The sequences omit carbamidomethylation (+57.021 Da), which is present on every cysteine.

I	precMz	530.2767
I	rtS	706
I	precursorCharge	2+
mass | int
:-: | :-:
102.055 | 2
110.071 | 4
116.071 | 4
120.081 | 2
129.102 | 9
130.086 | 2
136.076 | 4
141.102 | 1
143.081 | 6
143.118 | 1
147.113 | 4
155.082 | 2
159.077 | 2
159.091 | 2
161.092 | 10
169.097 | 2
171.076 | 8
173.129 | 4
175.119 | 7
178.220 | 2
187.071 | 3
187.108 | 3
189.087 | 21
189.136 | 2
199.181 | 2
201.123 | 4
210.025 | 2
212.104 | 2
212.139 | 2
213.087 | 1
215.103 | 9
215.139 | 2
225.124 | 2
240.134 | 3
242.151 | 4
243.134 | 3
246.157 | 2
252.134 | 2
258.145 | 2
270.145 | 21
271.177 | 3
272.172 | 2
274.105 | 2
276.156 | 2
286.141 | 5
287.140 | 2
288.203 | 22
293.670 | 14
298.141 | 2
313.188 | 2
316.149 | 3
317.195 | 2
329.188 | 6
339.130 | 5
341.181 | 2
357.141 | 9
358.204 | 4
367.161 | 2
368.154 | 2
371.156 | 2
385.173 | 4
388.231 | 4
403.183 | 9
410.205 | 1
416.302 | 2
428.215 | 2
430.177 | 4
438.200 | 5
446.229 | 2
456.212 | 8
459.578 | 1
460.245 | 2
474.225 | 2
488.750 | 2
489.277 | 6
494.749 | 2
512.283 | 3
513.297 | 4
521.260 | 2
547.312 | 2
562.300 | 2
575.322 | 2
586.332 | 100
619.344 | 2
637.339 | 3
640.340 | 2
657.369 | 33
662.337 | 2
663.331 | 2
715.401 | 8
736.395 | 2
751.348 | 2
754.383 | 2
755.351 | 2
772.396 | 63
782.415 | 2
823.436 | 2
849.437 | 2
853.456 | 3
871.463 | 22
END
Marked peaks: y1 = 189.136 | y2 = 246.157 | y3 = 317.195 | y4 = 388.231 | y5 = 489.277 | y6 = 586.332 | y6^2 = 293.670 | y7 = 657.369 | y7^2 = 329.188 | y8 = 772.396 | y9 = 871.463 | b2 = 189.087 | b4 = 403.183 | b5 = 474.225 | y7-NH3 = 640.340 | y8-H2O = 754.383 | y9-H2O = 853.456 | b2-H2O = 171.076 | b3-H2O = 270.145 | b4-H2O = 385.173 | b5-H2O = 456.212 | a2 = 161.092 | internal-AP-CO = 141.102 | internal-AA = 143.081 | internal-DA-CO = 159.077 | internal-AP = 169.097 | internal-TV-CO = 173.129 | internal-DA = 187.071 | internal-VD-CO = 187.108 | internal-TV = 201.123 | internal-VD = 215.103 | internal-VDA = 286.141 | internal-TVD-H2O = 298.141 | internal-TVD = 316.149 | internal-APTA = 341.181
Candidate: STVDAPTAAGR[Methyl]
Conf.: 0.85
Next best: something unlisted (0.15)
Mods: methylation on R11
Molecular formula: C43H74N14O17
Error: +3.0 ppm
Matched intensity: 67%
Organism: Homo sapiens
Measured neutral mass: 1058.539 Da
Stretches of unproven order: S1-T2

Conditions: Species: Homo sapiens. The sample: strain: HEK-293T; material: cells; genotype: Flag empty vector; treatment: anti-Flag immunoprecipitation; time: 48 h after transfection; extract: Flag M2-agarose pull-down, SDS-PAGE. Enzymatic digestion was performed using trypsin. Tandem mass spectra were obtained on Orbitrap Fusion Lumos by means of HCD fragmentation.